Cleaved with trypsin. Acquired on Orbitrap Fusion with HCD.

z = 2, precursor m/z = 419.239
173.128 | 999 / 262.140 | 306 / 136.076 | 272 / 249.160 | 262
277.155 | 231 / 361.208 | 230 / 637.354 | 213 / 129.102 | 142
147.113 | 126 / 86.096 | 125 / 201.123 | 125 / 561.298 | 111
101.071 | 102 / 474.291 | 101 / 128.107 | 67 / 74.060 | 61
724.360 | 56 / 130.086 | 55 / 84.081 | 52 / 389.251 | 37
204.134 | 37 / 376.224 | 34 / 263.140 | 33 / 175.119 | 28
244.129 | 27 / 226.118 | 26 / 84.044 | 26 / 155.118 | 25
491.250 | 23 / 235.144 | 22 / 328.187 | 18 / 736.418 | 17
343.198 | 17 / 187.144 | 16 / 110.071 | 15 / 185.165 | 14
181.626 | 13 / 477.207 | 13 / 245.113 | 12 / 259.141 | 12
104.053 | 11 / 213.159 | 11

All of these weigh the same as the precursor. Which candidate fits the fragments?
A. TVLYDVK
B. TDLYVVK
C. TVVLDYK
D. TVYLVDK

D.

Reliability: 0.99
Fragment assignments:
147.113 y1
262.140 y2
361.208 y3
474.291 y4
637.354 y5
736.418 y6
201.123 b2
129.102 y1-H2O
130.086 y1-NH3
244.129 y2-H2O
245.113 y2-NH3
343.198 y3-H2O
74.060 a1
173.128 a2
185.165 int. LV-CO
213.159 int. LV
235.144 int. VY-CO
249.160 int. YL-CO
263.140 int. VY
277.155 int. YL
328.187 int. LVD
376.224 int. VYL
491.250 int. YLVD
84.081 immonium K-NH3
86.096 immonium L/I
136.076 immonium Y